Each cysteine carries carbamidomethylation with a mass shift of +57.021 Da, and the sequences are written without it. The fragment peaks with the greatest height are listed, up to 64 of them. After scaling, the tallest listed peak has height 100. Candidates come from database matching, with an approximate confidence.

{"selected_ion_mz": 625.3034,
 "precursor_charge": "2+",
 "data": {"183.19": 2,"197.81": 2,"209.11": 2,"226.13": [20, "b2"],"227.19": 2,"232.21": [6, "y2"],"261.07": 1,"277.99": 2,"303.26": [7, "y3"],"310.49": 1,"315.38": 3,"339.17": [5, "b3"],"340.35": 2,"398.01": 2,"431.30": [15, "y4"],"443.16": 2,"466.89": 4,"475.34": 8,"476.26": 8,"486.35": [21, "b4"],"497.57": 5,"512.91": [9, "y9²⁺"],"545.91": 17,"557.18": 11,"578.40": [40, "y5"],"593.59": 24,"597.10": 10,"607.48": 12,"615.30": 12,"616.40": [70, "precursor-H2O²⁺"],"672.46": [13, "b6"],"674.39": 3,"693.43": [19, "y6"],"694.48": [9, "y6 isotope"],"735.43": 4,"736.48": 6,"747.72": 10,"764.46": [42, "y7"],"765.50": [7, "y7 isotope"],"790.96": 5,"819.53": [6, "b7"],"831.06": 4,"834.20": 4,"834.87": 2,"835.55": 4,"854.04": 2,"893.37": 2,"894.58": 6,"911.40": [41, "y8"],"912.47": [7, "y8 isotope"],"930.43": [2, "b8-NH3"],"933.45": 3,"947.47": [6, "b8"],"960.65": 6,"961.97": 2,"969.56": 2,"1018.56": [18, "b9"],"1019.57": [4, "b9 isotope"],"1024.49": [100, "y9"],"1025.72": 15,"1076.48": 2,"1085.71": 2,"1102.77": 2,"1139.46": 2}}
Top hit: [Delta:H(2)C(2)]-AQLM[Oxidation]ADFQAGR [75%] / anything else [25%]

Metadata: This one is from Homo sapiens. The sample: strain: MCF-7; material: cells; extract: immunoprecipitate, in-gel trypsin digest. Protein cleavage by trypsin. MS2 resolution: low (0.5 m/z tolerance).